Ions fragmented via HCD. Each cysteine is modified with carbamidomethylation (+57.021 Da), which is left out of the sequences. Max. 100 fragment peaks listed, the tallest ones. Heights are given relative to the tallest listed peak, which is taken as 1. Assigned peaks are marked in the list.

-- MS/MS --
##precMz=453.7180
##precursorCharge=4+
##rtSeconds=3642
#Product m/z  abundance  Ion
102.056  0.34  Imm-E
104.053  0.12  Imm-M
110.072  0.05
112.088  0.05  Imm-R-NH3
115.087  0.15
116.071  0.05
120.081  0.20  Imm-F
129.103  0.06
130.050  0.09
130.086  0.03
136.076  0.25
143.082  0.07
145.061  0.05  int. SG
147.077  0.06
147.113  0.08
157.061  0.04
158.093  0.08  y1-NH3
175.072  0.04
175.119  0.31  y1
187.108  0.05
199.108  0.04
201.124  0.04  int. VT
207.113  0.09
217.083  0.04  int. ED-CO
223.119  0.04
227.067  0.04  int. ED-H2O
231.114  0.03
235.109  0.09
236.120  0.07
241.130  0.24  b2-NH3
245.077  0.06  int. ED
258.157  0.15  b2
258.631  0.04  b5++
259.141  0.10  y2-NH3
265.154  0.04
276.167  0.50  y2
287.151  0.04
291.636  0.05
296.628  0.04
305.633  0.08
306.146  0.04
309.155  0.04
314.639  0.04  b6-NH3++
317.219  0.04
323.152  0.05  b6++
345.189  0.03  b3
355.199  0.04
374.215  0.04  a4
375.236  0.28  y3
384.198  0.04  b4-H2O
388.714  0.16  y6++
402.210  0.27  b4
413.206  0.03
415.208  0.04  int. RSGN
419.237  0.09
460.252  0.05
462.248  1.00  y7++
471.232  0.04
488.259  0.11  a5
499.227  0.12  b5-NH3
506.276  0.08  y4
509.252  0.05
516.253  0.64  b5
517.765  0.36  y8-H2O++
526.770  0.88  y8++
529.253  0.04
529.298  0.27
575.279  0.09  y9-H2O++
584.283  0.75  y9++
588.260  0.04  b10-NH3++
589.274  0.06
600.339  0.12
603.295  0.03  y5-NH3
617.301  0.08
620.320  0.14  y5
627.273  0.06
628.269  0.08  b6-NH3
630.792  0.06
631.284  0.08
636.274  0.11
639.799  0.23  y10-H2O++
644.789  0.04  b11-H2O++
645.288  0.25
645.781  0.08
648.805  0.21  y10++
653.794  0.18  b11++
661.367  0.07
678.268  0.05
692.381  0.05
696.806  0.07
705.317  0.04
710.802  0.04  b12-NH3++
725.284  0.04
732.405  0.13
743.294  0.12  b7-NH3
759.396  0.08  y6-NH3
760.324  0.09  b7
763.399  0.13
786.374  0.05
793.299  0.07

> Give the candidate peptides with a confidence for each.
TRSGNEDEFRNMVTR - near certain

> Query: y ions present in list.
y1, y2, y3, y4, y5, y6, y7, y8, y9 and y10.

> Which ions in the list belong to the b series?
b2, b3, b4, b5, b6, b7 and b11.

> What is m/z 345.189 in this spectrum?
The signal at m/z 345.189 is annotated b3: the first 3 residues (TRS), charge 1+.